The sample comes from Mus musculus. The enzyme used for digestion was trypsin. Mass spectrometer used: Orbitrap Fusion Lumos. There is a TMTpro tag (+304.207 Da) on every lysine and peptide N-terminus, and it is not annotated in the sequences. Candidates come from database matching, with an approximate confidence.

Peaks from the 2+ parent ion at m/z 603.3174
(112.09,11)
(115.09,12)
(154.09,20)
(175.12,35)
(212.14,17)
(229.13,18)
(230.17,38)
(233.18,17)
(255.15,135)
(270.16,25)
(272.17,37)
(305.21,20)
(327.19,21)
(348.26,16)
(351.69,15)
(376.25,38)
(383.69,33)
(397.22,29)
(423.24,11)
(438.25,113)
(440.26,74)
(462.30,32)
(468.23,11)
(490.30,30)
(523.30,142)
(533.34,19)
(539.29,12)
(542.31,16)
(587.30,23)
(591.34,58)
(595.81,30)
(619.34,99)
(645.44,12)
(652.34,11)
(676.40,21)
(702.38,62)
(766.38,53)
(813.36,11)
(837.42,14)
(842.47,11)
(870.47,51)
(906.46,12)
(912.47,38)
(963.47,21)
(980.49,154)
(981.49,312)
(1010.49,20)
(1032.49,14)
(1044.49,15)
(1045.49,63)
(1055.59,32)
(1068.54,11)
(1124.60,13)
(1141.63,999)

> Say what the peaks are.
175.12 y1, 272.17 y2, 440.26 y4, 587.30 y5, 376.25 b1, 490.30 b2, 619.34 b3, 766.38 b4, 255.15 y2-NH3, 423.24 y4-NH3, 523.30 y5-CH4SO, 652.34 y6-CH4SO, 813.36 y7-NH3, 702.38 b4-CH4SO, 870.47 b6-CH4SO, 348.26 a1, 462.30 a2, 591.34 a3, 112.09 immonium R-NH3, 305.21 whole tag

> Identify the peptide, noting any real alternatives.
ANEM[Oxidation]PAPR
Confidence in the match: firm, 99%

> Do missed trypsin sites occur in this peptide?
None.

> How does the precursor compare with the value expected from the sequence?
Since the calculated m/z is 603.3170, the error works out to +0.6 ppm.